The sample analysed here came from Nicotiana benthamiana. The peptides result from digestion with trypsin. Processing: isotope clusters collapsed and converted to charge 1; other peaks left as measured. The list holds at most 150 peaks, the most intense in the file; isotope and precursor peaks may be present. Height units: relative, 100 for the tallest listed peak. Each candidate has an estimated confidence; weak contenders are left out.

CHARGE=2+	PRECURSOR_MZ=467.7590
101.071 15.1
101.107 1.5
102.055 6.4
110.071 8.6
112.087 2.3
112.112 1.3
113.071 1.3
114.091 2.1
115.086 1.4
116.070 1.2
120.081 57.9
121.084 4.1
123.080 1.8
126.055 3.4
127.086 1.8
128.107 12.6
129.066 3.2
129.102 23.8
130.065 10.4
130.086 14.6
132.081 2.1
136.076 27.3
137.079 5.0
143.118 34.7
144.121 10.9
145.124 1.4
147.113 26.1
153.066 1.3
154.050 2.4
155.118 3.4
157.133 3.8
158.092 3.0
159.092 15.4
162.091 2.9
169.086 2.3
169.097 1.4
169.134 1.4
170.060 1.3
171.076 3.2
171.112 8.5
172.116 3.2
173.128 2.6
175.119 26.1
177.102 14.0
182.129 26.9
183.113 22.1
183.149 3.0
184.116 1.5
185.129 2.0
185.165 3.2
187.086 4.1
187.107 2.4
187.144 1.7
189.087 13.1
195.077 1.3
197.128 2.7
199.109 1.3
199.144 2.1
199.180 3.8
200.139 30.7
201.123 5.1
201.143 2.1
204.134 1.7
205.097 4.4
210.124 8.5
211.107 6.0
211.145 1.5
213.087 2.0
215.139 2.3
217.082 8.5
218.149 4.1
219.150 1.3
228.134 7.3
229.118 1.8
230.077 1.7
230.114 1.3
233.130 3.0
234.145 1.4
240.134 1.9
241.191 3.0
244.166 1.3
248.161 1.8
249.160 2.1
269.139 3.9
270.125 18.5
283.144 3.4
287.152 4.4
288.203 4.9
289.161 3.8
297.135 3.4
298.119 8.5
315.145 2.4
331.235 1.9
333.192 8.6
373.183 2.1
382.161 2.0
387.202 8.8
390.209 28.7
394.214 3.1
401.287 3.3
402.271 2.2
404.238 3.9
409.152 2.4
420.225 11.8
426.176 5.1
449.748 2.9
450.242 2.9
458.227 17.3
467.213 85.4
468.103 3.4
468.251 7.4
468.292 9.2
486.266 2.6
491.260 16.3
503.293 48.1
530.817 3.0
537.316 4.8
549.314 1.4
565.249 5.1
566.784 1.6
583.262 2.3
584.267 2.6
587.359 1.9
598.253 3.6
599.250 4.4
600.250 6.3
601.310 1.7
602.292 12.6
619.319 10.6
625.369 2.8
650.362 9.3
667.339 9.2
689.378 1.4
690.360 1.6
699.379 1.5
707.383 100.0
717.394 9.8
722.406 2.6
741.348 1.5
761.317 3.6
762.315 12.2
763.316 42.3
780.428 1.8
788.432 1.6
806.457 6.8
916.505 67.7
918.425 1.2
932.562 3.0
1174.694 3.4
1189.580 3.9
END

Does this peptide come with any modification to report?
No reportable modification.

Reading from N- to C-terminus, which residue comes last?
That is arginine (R).

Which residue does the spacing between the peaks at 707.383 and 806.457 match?
Spacing 99.074 -> valine (V), residue mass 99.068.

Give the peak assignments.
ion	m/z
y1	175.119
y2	289.161
y3	390.209
y4	503.293
y5	650.362
y6	707.383
y7	806.457
b2	228.134
y1-NH3	158.092
y3-NH3	373.183
y4-NH3	486.266
y6-H2O	689.378
y6-NH3	690.360
b2-H2O	210.124
b2-NH3	211.107
a1	101.071
a2	200.139
Imm-R-NH3	112.087
Imm-F	120.081
Imm-F 13C	121.084
a2 13C	201.143

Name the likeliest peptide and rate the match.
QVGFLTNR (confident)

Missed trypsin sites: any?
Count: 0.

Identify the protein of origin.
Uncharacterized protein LOC104232675 (LOC104232675, A0A1U7WWE1, Nicotiana sylvestris), residues 233 to 240 (shared; other genes: 4).

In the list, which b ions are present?
b2.

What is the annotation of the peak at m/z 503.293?
What appears at m/z 503.293 is y4, namely the last 4 residues (LTNR), charge 1+.